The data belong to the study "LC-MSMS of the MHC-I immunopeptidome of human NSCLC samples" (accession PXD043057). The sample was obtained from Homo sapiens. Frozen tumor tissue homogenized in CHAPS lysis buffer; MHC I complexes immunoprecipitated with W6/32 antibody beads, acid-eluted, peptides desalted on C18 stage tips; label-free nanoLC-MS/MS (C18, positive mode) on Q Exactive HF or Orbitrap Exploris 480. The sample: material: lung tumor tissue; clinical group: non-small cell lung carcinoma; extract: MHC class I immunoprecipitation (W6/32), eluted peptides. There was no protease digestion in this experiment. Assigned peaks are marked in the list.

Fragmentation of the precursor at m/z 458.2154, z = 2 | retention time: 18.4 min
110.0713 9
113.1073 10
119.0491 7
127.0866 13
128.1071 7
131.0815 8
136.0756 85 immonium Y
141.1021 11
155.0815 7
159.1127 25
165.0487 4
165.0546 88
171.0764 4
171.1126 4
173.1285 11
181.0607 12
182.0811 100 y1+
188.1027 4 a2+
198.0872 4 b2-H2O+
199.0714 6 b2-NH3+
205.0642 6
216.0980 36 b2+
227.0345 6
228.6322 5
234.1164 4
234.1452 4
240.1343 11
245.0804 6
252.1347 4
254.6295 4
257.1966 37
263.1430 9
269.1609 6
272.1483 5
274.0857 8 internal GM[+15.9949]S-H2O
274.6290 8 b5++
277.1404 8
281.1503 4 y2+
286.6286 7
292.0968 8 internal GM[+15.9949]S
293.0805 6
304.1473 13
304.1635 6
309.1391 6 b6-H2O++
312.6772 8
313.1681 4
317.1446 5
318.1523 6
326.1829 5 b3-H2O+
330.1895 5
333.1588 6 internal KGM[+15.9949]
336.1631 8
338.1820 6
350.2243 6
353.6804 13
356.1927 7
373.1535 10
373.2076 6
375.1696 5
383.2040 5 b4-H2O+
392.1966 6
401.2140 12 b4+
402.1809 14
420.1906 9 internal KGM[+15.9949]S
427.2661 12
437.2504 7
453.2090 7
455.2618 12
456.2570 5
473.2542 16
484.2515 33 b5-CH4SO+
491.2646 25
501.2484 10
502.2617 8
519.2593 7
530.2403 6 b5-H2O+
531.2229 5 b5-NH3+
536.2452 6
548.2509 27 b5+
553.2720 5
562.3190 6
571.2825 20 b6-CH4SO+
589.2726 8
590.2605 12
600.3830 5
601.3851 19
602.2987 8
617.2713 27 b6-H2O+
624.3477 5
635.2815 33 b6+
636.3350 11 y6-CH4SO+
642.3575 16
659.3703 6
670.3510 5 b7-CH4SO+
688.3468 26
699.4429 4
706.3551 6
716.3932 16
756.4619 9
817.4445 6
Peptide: SQKGM[+15.9949]SVY
Estimated confidence: 0.99
Other candidates: none
Monoisotopic mass: 914.4168 Da; Explained intensity: 39%; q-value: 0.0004; From protein: Calponin-3 (CNN3, Q15417); Protein positions: 254-261; Taxon: Homo sapiens